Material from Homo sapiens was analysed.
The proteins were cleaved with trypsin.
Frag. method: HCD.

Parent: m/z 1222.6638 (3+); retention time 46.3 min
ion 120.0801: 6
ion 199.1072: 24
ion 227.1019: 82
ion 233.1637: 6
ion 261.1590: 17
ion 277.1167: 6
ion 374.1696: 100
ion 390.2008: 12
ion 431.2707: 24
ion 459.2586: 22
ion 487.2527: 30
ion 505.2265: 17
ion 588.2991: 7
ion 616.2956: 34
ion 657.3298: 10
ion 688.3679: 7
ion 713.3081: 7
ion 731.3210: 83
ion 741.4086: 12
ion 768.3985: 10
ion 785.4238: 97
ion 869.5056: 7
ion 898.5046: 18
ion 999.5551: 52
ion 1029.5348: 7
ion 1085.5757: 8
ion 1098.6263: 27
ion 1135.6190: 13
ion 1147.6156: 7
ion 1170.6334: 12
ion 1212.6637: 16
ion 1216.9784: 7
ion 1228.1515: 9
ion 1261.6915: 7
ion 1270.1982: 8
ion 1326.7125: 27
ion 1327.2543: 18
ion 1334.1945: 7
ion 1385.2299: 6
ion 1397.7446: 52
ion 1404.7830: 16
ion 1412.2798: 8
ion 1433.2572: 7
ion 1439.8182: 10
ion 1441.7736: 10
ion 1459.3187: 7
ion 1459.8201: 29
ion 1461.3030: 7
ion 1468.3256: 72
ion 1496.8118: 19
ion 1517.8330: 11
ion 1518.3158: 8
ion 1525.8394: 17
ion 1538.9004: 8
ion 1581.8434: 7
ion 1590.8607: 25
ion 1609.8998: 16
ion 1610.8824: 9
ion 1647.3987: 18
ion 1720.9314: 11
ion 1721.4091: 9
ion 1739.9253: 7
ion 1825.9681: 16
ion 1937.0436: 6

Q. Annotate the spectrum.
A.
b3	374.1696
y7	785.4238
b6	731.3210
b2	227.1019
y27++	1468.3256
y13	1397.7446
y9	999.5551
b5	616.2956
b4	487.2527
y27-NH3++	1459.8201
y12	1326.7125
y10	1098.6263
a2	199.1072
y3	431.2707
a4	459.2586
y14	1496.8118
y8	898.5046
int FL	261.1590
int FLED	505.2265
y28++	1525.8394
y17	1825.9681
y15	1609.8998
y11	1212.6637
b21++	1170.6334
int EFL	390.2008
y16-H2O	1720.9314
y7-NH3	768.3985
y23++	1270.1982
b19++	1085.5757
b6-H2O	713.3081
y6	688.3679
precursor-NH3+++	1216.9784
y23-NH3++	1261.6915
y27-H2O++	1459.3187
a5	588.2991
imm(F)	120.0801
int FL-CO	233.1637
int EF	277.1167
y18-NH3	1937.0436

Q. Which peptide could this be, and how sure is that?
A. PEFLEDPSVLTKDKLKSELVANNVTLPAGEQRK [almost certain, 99%]